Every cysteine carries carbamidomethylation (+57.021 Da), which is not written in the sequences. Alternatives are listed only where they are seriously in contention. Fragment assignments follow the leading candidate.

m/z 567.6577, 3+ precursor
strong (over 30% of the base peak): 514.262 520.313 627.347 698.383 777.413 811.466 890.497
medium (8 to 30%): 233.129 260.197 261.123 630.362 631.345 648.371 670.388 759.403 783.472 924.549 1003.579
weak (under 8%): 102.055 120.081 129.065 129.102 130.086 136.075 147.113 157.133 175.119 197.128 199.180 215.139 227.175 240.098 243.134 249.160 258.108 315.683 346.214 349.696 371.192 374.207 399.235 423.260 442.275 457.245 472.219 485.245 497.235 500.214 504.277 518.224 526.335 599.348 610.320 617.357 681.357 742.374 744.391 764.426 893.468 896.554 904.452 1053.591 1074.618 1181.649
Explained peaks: 147.11: y1 +K, 260.20: y2 +I, 423.26: y3 +Y, 520.31: y4 +P, 648.37: y5 +Q, 777.41: y6 +E, 890.50: y7 +L, 1003.58: y8 +L, 1074.62: y9 +A, 399.24: b3 +RLE, 514.26: b4 +D, 627.35: b5 +L, 698.38: b6 +A, 349.70: b6++, 811.47: b7 +L, 924.55: b8 +L, 1053.59: b9 +E, 1181.65: b10 +Q, 129.10: y1-H2O, 130.09: y1-NH3, 631.35: y5-NH3, 759.40: y6-H2O, 497.24: b4-NH3, 610.32: b5-NH3, 681.36: b6-NH3, 599.35: a5, 670.39: a6, 783.47: a7, 896.55: a8, 199.18: int. LL-CO, 215.14: int. LE-CO, 227.18: int. LL, 233.13: int. PY-CO, 240.10: int. EQ-H2O, 243.13: int. LE, 258.11: int. EQ, 261.12: int. PY, 371.19: int. LEQ, 374.21: int. PYI, 518.22: int. EQPY, 102.06: immonium E, 136.08: immonium Y
ID: RLEDLALLEQPYIK - 99%
Molecular formula: C78H129N19O23
Calculated monoisotopic mass: 1699.9509 Da
Precursor error: +0.2 ppm
Explained intensity: 92%
Backbone bonds with an ion: 11 of 13
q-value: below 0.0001
From protein: Elongation factor Ts, mitochondrial (EFTS, A0A9D4YQ80)
Residues: 747-760
Protein's organism: Pisum sativum
Precursor neutral mass: 1699.951 Da
Order not shown by the fragments: R1-E3

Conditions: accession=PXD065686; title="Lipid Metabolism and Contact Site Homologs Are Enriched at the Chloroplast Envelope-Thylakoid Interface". Organism of origin: Lathyrus oleraceus. The sample: material: chloroplast membrane fraction; extract: sucrose gradient membrane fraction, in-gel tryptic digest. The proteins had been digested by trypsin. The spectra were recorded on Orbitrap Eclipse.